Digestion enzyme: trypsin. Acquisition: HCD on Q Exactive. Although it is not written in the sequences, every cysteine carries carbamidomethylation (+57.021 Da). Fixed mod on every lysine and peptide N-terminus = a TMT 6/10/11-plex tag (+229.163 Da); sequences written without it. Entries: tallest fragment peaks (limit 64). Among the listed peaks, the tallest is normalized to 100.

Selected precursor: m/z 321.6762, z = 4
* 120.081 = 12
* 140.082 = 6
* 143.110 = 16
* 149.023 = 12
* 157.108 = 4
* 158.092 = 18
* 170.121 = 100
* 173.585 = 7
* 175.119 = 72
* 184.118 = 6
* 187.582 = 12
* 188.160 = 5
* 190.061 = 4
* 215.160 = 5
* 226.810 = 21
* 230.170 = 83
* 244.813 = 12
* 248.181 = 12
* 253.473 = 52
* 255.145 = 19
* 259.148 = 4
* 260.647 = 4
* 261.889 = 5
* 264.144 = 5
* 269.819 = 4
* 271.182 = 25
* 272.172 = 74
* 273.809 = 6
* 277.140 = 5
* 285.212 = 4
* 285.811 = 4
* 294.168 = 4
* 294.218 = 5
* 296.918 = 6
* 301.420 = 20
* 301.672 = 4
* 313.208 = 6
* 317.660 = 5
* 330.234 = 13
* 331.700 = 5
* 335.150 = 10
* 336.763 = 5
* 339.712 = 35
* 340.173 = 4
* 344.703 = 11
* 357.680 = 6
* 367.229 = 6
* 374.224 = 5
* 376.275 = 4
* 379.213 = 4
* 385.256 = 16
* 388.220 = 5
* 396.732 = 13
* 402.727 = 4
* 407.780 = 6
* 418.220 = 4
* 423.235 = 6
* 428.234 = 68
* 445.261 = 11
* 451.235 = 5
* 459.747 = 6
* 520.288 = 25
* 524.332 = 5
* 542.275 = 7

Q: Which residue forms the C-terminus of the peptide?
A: Arginine, R.

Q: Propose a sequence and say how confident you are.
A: M[Oxidation]DNHRIPR
Confidence: very high, 99%

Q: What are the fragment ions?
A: 230.170 is tag ion | 272.172 is y2 | 175.119 is y1 | 428.234 is b2-64 | 339.712 is y5(2+) | 271.182 is y4(2+) | 226.810 is y5(3+) | 255.145 is y2-17 | 158.092 is y1-17 | 385.256 is y3 | 396.732 is y6(2+) | 542.275 is b3-64 | 524.332 is y4-17 | 388.220 is y6-17(2+) | 157.108 is y1-18

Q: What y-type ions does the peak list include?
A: y1, y2, y3, y4, y5 and y6.

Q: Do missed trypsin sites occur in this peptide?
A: Missed cleavages: 1; C-terminal to R5.

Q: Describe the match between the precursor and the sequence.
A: Error -0.8 ppm vs. calculated m/z 321.6765.